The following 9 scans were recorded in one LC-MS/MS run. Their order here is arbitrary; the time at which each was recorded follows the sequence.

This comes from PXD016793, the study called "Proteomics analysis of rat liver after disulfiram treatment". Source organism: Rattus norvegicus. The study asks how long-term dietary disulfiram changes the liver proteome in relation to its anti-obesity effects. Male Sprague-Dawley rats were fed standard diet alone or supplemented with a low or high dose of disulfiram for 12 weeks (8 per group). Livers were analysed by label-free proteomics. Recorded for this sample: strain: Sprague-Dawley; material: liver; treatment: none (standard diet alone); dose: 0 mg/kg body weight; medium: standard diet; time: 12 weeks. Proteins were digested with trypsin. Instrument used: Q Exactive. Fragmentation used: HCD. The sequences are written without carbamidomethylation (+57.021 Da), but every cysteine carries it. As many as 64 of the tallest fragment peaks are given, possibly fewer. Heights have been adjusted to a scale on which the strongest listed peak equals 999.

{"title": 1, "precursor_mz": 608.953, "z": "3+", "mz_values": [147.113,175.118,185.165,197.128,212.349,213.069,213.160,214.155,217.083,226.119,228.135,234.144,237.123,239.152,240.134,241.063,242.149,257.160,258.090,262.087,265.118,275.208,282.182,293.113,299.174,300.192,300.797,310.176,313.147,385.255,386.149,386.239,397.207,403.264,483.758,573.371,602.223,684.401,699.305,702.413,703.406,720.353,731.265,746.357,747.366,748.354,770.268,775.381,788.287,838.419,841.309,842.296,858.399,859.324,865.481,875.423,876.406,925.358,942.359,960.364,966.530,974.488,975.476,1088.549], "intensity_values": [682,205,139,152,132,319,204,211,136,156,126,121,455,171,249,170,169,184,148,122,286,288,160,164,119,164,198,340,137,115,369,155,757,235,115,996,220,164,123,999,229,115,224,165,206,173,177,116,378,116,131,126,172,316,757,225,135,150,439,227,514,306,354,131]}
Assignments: y1 +K (147.113) | y2 +K (275.208) | y3 +Q (403.264) | y5 +GI (573.371) | y6 +E (702.413) | y7 +Y (865.481) | y8 +T (966.530) | y13 2+ (720.353) | b2 +CP (258.090) | b3 +Q (386.149) | b5 +SE (602.223) | b6 +E (731.265) | b7 +G (788.287) | b8 +A (859.324) | b9 +T (960.364) | y3-H2O (385.255) | y3-NH3 (386.239) | y6-H2O (684.401) | y14-H2O 2+ (775.381) | b7-H2O (770.268) | b8-H2O (841.309) | b8-NH3 (842.296) | b9-H2O (942.359) | int IQ-CO (214.155) | int SE (217.083) | int PQ (226.119) | int TY-CO (237.123) | int IQ (242.149) | int QK (257.160) | int TY (265.118) | int YE (293.113) | int PQS (313.147)
Shortlist:
1. CPQSEEGATYEGIQKK (confidence 0.95)
2. PCQSEEGATYEGIQKK (confidence 0.05)
These differ by one swap of neighbours.
Elution time: 41.7 minutes

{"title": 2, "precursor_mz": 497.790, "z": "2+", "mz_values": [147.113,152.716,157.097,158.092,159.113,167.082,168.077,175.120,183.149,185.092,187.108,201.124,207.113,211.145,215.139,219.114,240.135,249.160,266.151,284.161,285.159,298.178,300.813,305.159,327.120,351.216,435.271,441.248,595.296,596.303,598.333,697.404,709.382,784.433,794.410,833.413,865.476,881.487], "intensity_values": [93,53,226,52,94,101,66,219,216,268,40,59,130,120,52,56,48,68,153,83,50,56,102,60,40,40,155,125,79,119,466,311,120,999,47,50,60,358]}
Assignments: y1 +R (175.120) | y3 +LF (435.271) | y4 +Y (598.333) | y5 +V (697.404) | y6 +S (784.433) | y7 +P (881.487) | y7 2+ (441.248) | b2 +LP (211.145) | b3 +S (298.178) | y1-NH3 (158.092) | y2-NH3 (305.159) | a2 (183.149) | int PS-CO (157.097) | int SV-CO (159.113) | int PS-H2O (167.082) | int PS (185.092) | int SV (187.108) | int PSV-H2O (266.151) | int PSV (284.161)
Shortlist:
1. LPSVYLFR (confidence 0.99)
Elution time: 111.6 minutes

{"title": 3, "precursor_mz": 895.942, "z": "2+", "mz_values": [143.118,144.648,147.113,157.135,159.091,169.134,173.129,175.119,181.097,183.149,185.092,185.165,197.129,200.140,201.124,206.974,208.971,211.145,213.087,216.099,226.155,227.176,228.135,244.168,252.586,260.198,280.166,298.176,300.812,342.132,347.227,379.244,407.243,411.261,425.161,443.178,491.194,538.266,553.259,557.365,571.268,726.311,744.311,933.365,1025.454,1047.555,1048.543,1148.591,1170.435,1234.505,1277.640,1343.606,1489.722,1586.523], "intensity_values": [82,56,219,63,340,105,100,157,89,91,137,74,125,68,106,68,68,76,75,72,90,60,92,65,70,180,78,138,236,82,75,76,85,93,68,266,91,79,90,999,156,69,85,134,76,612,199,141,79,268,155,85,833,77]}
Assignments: y1 +K (147.113) | y2 +L (260.198) | y5 +PSL (557.365) | y9 (1047.555) | y10 +T (1148.591) | y11 +E (1277.640) | y13 +PD (1489.722) | b6 (744.311) | b10 (1234.505) | b6-H2O (726.311) | int SL-CO (173.129) | int PS (185.092) | int SL (201.124) | int PD (213.087) | int KP (226.155) | int LL (227.176) | int PSL-H2O (280.166) | int PSL (298.176) | int PDE (342.132) | int PSLL (411.261) | int PDET (443.178) | int PMFD (491.194)
Shortlist:
1. [Acetyl]-MKPDETPMFDPSLLK (confidence 0.99)
Elution time: 130.9 minutes

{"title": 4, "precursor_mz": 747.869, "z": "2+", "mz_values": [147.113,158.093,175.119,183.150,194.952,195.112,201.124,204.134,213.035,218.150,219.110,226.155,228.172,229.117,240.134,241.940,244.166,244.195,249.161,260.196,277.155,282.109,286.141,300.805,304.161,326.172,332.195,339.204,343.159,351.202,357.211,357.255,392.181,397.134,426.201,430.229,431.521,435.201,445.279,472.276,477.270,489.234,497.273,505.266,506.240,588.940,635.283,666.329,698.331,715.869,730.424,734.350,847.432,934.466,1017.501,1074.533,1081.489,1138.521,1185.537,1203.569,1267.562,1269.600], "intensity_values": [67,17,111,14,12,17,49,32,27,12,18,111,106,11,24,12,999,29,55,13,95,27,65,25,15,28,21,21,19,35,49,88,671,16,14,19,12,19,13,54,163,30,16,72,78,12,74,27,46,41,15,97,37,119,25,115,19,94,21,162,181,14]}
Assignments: y1 +R (175.119) | y2 +E (304.161) | y3 +M (435.201) | y4 +A (506.240) | y5 +E (635.283) | y6 +V (734.350) | y7 +I (847.432) | y8 +S (934.466) | y9 +M[Oxidation] (1081.489) | y10 +G (1138.521) | y11 +E (1267.562) | y12 2+ +K (698.331) | b2 +VK (228.172) | b3 +E (357.211) | y1-NH3 (158.093) | y9-CH4SO (1017.501) | y11-CH4SO (1203.569) | y12-CH4SO 2+ (666.329) | b3-H2O (339.204) | b5-CH4SO (497.273) | prec-CH4SO 2+ (715.869)
Shortlist:
1. VKEGM[Oxidation]SIVEAMER (confidence 0.99)
Elution time: 67.4 minutes

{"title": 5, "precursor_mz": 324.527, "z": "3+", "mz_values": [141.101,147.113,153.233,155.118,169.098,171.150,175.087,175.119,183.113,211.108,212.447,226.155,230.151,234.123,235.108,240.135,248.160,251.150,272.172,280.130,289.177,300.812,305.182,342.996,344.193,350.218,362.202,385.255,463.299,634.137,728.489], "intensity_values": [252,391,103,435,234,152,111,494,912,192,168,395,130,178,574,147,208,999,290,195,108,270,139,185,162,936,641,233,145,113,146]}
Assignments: y1 +K (147.113) | y2 +T (248.160) | y3 +G (305.182) | y4 +G (362.202) | b2 +LH (251.150) | b3 +V (350.218) | b4 +I (463.299) | y2-H2O (230.151) | y4-H2O (344.193)
Shortlist:
1. LHVIFGGTK (confidence 0.99)
Elution time: 65.0 minutes

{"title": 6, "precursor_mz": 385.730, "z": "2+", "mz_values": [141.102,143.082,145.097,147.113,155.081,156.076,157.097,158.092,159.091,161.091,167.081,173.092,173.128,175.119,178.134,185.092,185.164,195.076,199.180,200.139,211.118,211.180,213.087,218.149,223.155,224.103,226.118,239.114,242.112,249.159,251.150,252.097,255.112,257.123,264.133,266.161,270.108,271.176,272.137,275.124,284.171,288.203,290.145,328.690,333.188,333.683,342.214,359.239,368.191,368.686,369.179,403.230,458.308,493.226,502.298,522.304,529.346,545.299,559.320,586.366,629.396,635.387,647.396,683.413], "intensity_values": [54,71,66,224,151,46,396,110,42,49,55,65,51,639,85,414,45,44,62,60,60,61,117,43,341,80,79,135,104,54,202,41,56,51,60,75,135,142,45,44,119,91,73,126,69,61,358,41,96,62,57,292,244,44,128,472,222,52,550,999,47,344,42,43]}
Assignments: y1 +R (175.119) | y2 +L (288.203) | y4 +AV (458.308) | y5 +A (529.346) | y6 +G (586.366) | y7 +P (683.413) | y7 2+ (342.214) | b2 +SP (185.092) | b3 +G (242.112) | y1-NH3 (158.092) | y2-NH3 (271.176) | b2-H2O (167.081) | b3-H2O (224.103) | a2 (157.097) | int AA (143.082) | int PG (155.081) | int PGA (226.118)
Shortlist:
1. SPGAAVLR (confidence 0.99)
Elution time: 43.2 minutes

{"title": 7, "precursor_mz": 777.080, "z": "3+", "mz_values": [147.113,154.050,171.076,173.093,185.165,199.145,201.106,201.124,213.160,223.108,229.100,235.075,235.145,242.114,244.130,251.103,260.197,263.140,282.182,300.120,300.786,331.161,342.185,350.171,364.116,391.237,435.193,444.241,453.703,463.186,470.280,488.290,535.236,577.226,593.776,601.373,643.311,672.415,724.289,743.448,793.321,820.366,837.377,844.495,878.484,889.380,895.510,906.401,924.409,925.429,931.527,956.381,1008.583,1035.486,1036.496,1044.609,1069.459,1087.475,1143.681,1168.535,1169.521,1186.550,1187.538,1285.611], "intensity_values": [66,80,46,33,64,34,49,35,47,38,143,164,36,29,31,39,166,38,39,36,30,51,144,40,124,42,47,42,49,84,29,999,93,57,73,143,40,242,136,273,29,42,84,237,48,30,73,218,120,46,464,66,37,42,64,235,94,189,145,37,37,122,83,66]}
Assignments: y1 +K (147.113) | y2 +L (260.197) | y3 +M (391.237) | y4 +P (488.290) | y5 +L (601.373) | y6 +A (672.415) | y7 +A (743.448) | y8 +T (844.495) | y9 +S (931.527) | y10 +L (1044.609) | y11 +V (1143.681) | b2 +SM[Oxidation] (235.075) | b3 +E (364.116) | b4 +V (463.186) | b5 +N (577.226) | b6 +F (724.289) | b7 +L (837.377) | b8 +S (924.409) | b9 +Y (1087.475) | b10 +V (1186.550) | b11 +V (1285.611) | y4-H2O (470.280) | b2-CH4SO (171.076) | b3-CH4SO (300.120) | b8-H2O (906.401) | b9-H2O (1069.459) | b10-H2O (1168.535) | b10-NH3 (1169.521) | a4 (435.193) | int TA (173.093) | int VL-CO (185.165) | int VV (199.145) | int PM-CO (201.106) | int LS (201.124) | int VL (213.160) | int SY-CO (223.108) | int PM (229.100) | int YV-CO (235.145) | int TAA (244.130) | int SY (251.103) | int YV (263.140) | int ALP (282.182) | int STAA (331.161) | int LPM (342.185) | int SYV (350.171)
Shortlist:
1. SM[Oxidation]EVNFLSYVVLSTAALPMLK (confidence 0.99)
Elution time: 136.6 minutes

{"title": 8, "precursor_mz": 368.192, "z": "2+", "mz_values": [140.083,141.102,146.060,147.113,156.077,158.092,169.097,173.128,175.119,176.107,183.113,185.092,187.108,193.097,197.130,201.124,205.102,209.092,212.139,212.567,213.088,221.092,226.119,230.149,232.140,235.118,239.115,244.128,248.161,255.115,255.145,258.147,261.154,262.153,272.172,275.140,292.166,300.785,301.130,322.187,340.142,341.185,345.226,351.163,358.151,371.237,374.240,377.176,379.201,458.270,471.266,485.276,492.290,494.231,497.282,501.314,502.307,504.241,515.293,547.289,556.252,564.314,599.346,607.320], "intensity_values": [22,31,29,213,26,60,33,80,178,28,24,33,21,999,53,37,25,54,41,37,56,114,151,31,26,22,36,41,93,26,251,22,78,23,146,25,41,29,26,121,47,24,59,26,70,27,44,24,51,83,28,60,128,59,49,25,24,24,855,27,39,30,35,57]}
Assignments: y1 +R (175.119) | y2 +P (272.172) | y3 +V (371.237) | y4 +S (458.270) | y5 +G (515.293) | y5 2+ (258.147) | b2 +GY (221.092) | y1-NH3 (158.092) | y2-NH3 (255.145) | y5-H2O (497.282) | a2 (193.097) | int SV-H2O (169.097) | int SV (187.108) | int VP (197.130) | int GSV-H2O (226.119) | int GSV (244.128)
Shortlist:
1. GYGSVPR (confidence 0.98)
Elution time: 35.1 minutes

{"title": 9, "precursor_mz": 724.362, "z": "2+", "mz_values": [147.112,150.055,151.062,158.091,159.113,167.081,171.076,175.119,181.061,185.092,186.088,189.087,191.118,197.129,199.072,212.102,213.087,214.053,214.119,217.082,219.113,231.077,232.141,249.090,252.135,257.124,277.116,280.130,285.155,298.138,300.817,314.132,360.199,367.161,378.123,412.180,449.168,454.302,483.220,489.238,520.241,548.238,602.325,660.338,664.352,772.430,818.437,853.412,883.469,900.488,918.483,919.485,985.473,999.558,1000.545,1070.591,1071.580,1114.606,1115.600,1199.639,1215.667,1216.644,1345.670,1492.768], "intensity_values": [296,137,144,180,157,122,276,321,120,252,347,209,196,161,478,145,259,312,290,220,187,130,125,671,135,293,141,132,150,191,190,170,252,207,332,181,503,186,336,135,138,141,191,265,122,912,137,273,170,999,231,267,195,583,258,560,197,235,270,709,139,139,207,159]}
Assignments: y1 +R (175.119) | y2 +G (232.141) | y3 +Q (360.199) | y4 +E (489.238) | y5 +L (602.325) | y7 +GL (772.430) | y8 +Q (900.488) | y9 +V (999.558) | y10 +A (1070.591) | y11 +E (1199.639) | b2 +TM[Oxidation] (249.090) | b4 +EA (449.168) | b5 +V (548.238) | y1-NH3 (158.091) | y8-NH3 (883.469) | b2-CH4SO (185.092) | b2-H2O (231.077) | b3-CH4SO (314.132) | a5 (520.241) | int VQG (285.155)
Shortlist:
1. TM[Oxidation]EAVQGLLEQGR (confidence 0.99)
Elution time: 82.4 minutes